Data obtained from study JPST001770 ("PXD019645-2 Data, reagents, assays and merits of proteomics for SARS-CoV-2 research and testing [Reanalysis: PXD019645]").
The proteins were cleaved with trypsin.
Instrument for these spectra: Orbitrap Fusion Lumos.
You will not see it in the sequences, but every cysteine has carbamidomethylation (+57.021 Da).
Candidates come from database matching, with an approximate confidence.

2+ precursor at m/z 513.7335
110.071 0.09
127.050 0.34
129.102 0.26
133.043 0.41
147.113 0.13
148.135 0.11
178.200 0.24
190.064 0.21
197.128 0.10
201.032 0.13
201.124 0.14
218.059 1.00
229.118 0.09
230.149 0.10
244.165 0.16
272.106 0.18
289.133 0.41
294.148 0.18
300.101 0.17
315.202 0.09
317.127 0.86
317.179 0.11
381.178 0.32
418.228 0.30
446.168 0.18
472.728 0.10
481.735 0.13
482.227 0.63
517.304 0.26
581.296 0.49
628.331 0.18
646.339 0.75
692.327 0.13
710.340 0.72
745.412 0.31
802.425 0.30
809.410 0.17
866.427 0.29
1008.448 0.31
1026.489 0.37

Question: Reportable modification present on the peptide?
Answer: Yes, it bears oxidation on M8.

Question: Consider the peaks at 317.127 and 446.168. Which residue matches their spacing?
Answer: It works out to 129.041, which fits glutamate (E) (residue mass 129.043).

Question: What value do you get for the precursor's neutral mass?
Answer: 1025.452 Da, the result of (m/z minus 1.00728) times 2.

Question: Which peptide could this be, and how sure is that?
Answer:
#1 CGVEVTSM[+15.9949]K [0.99]

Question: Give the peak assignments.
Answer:
y1	147.11
y2	294.15
y3	381.18
y4	482.23
y5	581.30
y6	710.34
y7	809.41
y8	866.43
b2	218.06
b3	317.13
b4	446.17
y1-H2O	129.10
y2-CH4SO	230.15
y3-CH4SO	317.18
y4-CH4SO	418.23
y6-CH4SO	646.34
y6-H2O	692.33
y7-CH4SO	745.41
y8-CH4SO	802.43
a1	133.04
a2	190.06
a3	289.13
precursor-CH4SO++	481.74
int VT	201.12
int VE	229.12

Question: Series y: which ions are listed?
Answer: y1, y2, y3, y4, y5, y6, y7 and y8.